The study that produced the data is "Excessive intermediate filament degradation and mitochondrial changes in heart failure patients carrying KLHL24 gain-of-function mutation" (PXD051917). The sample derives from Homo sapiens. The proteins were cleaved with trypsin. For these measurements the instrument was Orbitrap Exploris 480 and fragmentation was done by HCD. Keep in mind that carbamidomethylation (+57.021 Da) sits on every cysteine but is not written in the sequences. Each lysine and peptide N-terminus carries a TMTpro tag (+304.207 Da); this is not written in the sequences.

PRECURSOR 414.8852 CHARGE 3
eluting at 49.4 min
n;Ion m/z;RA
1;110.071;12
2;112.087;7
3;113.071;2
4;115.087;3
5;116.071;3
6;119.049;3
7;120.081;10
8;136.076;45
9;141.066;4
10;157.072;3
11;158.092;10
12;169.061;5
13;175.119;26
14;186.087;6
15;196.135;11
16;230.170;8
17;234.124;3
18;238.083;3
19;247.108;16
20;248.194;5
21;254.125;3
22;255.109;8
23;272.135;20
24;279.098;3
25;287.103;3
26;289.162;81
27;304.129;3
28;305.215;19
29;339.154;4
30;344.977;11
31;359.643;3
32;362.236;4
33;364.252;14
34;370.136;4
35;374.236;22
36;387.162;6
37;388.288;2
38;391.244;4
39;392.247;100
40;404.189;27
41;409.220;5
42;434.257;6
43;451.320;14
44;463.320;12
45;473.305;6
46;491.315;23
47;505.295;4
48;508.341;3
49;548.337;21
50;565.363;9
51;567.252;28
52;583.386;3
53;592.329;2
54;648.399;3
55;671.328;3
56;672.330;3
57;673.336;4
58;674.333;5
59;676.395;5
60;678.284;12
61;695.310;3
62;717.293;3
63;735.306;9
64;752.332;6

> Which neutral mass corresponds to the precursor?
1241.634 Da, which is the difference m/z − 1.00728 multiplied by 3.

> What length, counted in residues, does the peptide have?
8 residues.

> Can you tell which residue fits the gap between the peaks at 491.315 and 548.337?
The gap comes to 57.022. The residue that fits is glycine (G), residue mass 57.021.

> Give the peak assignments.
{"imm(R-NH3)": 112.09, "imm(Y)": 136.08, "y1-NH3": 158.09, "y1": 175.12, "int. GQ": 186.09, "y2-NH3": 272.14, "int. YD": 279.10, "y2": 289.16, "cleaved tag": 305.22, "y5-H2O++": 339.15, "a1": 364.25, "y3-NH3": 387.16, "b1": 392.25, "y3": 404.19, "a2": 463.32, "b2-H2O": 473.31, "b2": 491.32, "b3": 548.34, "y4": 567.25, "a4": 648.40, "b4": 676.40, "y5-NH3": 678.28, "y5": 695.31, "y6-NH3": 735.31, "y6": 752.33}

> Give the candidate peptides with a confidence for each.
SVGQYDNR
Chance of being right: 99%

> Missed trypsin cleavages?
Missed cleavages: none.

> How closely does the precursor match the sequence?
The theoretical m/z is 414.8848, which gives an error of +1.0 ppm.